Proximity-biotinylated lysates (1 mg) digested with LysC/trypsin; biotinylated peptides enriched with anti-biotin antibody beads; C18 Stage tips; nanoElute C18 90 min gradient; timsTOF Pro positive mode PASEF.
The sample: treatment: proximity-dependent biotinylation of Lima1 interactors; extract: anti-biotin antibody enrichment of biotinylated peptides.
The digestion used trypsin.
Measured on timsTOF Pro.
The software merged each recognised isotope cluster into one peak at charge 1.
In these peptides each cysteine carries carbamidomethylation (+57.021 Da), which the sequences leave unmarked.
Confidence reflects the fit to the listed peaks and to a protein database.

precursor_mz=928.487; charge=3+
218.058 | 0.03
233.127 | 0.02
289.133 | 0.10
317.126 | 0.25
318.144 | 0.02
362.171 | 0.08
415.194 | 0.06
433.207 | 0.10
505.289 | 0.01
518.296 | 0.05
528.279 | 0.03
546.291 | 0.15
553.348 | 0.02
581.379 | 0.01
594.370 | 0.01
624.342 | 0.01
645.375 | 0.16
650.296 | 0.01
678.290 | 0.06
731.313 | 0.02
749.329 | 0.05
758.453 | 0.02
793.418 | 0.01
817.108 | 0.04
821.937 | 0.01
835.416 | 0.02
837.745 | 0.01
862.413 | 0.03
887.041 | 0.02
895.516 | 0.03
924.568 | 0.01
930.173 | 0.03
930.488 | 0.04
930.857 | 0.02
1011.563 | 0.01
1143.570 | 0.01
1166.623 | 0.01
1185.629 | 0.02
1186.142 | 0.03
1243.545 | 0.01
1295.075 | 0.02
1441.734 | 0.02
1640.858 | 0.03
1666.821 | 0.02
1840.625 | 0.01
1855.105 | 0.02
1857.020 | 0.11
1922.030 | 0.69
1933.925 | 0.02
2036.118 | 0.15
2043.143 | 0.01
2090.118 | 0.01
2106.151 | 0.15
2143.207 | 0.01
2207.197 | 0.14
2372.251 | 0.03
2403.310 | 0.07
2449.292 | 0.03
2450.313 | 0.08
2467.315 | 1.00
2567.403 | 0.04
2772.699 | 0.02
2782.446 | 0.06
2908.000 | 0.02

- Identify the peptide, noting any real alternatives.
  CGVPYTALPLATVICSANHIPM[+15.9949]LIR
Certainty: good

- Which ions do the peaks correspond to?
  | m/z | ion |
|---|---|
| 218.058 | b2+ |
| 289.133 | a3+ |
| 317.126 | b3+ |
| 362.171 | int PYT |
| 433.207 | int PYTA |
| 505.289 | y8++ |
| 546.291 | int PYTAL |
| 581.379 | y5-CH4SO+ |
| 645.375 | y5+ |
| 650.296 | a6+ |
| 678.290 | b6+ |
| 731.313 | b7-H2O+ |
| 749.329 | b7+ |
| 758.453 | y6+ |
| 862.413 | b8+ |
| 895.516 | y7+ |
| 1143.570 | b11+ |
| 1185.629 | y21++ |
| 1640.858 | y14+ |
| 1922.030 | y17+ |
| 2106.151 | y19+ |
| 2143.207 | y20-CH4SO+ |
| 2207.197 | y20+ |
| 2403.310 | y22-CH4SO+ |
| 2449.292 | y22-H2O+ |
| 2450.313 | y22-NH3+ |
| 2467.315 | y22+ |

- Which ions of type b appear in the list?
  b2, b3, b6, b7, b8 and b11.

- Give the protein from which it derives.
  Uridine 5'-monophosphate synthase (Umps, P13439), residues 72 to 96.